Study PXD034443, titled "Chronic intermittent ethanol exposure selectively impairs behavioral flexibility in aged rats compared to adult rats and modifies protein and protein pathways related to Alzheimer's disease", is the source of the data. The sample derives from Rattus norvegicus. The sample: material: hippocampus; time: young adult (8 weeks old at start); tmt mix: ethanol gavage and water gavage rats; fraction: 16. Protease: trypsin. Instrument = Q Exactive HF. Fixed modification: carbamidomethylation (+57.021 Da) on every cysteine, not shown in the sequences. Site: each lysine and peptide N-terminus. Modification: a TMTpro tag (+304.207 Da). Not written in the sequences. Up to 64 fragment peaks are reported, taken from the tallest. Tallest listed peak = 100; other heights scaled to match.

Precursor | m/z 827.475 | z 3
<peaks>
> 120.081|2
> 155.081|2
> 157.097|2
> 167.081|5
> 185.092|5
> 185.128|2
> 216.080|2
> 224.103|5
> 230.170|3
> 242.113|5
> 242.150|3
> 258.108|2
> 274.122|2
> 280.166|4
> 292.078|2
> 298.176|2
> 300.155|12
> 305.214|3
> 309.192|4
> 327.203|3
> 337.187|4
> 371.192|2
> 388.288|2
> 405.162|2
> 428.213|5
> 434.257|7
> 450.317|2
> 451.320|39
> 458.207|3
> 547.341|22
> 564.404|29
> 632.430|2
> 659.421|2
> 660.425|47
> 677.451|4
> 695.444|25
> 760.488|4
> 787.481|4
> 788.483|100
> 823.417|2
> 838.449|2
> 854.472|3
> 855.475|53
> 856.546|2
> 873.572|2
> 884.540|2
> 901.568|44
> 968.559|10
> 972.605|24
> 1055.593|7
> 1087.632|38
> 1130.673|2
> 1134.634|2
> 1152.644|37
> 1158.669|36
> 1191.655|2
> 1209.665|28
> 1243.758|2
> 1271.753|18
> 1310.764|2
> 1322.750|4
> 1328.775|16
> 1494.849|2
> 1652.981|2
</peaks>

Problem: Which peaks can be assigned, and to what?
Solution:
155.081 → internal GP
157.097 → internal PS-CO
167.081 → internal PS-H2O
185.092 → internal PS
185.128 → internal LA
224.103 → internal GPS-H2O
242.113 → internal GPS
242.150 → internal LQ
258.108 → internal ADA
274.122 → internal IC
280.166 → internal PSI-H2O
292.078 → internal CM
298.176 → internal PSI
300.155 → internal LAD
305.214 → tag ion
371.192 → internal LADA
405.162 → internal ICM
428.213 → internal QLAD
434.257 → b1
451.320 → y1
458.207 → internal PSIC
547.341 → b2
564.404 → y2
632.430 → a3
660.425 → b3
695.444 → y3
760.488 → a4
788.483 → b4
838.449 → y4-NH3
855.475 → y4
873.572 → a5
884.540 → b5-NH3
901.568 → b5
968.559 → y5
972.605 → b6
1055.593 → y6
1087.632 → b7
1130.673 → a8
1134.634 → y7-H2O
1152.644 → y7
1158.669 → b8
1191.655 → y8-H2O
1209.665 → y8
1243.758 → a9
1271.753 → b9
1310.764 → b10-H2O
1322.750 → y9
1328.775 → b10
1494.849 → b12-H2O

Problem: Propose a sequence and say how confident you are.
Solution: ELLQLADALGPSICMLK (99%)

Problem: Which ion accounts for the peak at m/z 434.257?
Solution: Ion: b1. m/z: 434.257. Corresponds to the first residue (E), charge 1+.

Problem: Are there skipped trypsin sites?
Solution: No site was missed.